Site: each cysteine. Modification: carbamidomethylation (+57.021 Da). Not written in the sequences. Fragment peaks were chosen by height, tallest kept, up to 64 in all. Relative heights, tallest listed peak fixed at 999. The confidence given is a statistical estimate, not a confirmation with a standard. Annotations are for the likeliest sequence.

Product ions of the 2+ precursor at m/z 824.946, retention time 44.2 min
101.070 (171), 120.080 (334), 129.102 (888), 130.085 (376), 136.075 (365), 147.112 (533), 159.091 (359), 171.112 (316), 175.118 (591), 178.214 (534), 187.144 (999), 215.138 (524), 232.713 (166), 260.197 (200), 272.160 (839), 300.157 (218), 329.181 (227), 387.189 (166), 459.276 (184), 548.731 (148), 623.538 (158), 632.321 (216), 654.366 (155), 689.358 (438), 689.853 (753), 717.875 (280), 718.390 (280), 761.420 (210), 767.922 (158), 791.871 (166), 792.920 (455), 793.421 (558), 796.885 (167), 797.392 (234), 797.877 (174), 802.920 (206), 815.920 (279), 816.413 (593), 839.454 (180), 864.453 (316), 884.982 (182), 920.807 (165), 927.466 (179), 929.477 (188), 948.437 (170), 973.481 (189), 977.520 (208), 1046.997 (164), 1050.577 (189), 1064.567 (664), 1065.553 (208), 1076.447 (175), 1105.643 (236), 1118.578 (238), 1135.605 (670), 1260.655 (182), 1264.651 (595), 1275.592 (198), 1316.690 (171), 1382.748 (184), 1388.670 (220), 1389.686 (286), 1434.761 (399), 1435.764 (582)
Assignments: imm(F) 120.080 | y1-H2O 129.102 | y1-NH3 130.085 | y1 147.112 | imm(W) 159.091 | a2 187.144 | b2 215.138 | b3 272.160 | int(GLE) 300.157 | y11 2+ 689.358 | y12 2+ 717.875 | y6 864.453 | y7 977.520 | y8 1064.567 | y9-NH3 1118.578 | y9 1135.605 | y10 1264.651 | b12 1316.690 | y12 1434.761 | y12 iso1 1435.764
Ranked matches:
1. TLGLEASIFRNNWK: 0.99
Elemental formula: C75H117N21O21; Calculated mass: 1647.8733 Da; Share of listed intensity explained: 46%; Cleavages seen: 9 of 13; Neutral mass: 1647.877 Da; Order not shown by the fragments: T1-L2, F9-N12

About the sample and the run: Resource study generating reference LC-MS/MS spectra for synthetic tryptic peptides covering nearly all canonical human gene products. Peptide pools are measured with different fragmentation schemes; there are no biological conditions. Sample conditions: run type: standard. Fragmentation | HCD. Sample: chemically synthesised peptides.